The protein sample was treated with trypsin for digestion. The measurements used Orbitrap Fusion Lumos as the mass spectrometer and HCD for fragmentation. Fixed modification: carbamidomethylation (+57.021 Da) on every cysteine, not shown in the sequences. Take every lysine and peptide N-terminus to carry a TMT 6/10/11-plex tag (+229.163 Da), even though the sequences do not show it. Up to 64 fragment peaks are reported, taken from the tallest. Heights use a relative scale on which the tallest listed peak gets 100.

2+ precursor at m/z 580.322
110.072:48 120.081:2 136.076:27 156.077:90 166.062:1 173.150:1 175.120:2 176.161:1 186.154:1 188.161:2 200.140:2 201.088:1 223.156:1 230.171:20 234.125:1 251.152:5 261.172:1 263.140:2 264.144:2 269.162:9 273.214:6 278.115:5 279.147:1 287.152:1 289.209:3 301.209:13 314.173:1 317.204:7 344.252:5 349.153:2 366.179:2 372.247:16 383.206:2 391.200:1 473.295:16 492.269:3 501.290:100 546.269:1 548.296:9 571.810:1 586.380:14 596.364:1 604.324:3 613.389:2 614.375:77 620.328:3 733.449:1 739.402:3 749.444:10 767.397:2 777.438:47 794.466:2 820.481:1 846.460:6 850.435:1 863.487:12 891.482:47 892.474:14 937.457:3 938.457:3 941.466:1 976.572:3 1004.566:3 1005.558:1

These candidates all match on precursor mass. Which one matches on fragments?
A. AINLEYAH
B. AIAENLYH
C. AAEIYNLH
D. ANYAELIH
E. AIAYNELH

(C)
Count of matched b and y ions: 3 for A, 5 for B, 11 for C, 5 for D and 5 for E.

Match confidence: near certain
Explained peaks: {"Imm-H": 110.072, "Imm-Y": 136.076, "y1": 156.077, "AE internal": 201.088, "cleaved tag": 230.171, "y2-H2O": 251.152, "y2": 269.162, "a1": 273.214, "YN internal": 278.115, "b1": 301.209, "AEI internal": 314.173, "a2": 344.252, "y3-NH3": 366.179, "b2": 372.247, "y3": 383.206, "IYN internal": 391.200, "a3": 473.295, "b3": 501.290, "y4": 546.269, "precursor-NH3^2": 571.810, "a4": 586.380, "b4-H2O": 596.364, "b4": 614.375, "a5": 749.444, "b5": 777.438, "a6": 863.487, "b6": 891.482, "a7": 976.572, "b7": 1004.566}